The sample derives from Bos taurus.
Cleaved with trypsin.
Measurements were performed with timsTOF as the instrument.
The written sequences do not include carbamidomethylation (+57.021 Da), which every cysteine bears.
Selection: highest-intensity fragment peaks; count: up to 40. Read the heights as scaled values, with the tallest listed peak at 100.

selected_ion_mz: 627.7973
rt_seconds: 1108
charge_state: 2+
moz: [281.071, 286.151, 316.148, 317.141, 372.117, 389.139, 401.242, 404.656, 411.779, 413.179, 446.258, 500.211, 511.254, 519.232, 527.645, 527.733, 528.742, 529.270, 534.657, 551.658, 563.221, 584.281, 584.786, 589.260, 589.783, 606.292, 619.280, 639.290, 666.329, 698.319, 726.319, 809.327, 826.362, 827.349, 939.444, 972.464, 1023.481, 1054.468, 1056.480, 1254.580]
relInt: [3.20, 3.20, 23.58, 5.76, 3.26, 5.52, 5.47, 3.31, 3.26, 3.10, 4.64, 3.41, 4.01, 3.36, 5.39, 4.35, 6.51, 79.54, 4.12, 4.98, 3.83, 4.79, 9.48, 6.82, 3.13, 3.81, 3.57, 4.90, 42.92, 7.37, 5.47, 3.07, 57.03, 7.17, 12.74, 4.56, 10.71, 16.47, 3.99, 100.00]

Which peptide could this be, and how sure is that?
  SLDICHPQER	confident

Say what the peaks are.
mz,ion
286.151,y2-18
316.148,b3
511.254,y4-18
519.232,y8-17^2
527.733,y8^2
529.270,y4
584.281,y9^2
589.260,b5
619.280,prec-17^2
666.329,y5
726.319,b6
809.327,y6-17
826.362,y6
939.444,y7
1054.468,y8
1254.580,prec

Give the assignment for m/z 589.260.
The signal at m/z 589.260 corresponds to b5, namely the first 5 residues (SLDIC), charge 1+.

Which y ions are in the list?
y4, y5, y6, y7, y8 and y9.

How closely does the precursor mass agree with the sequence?
The m/z calculates to 627.7984, so the error is -1.8 ppm.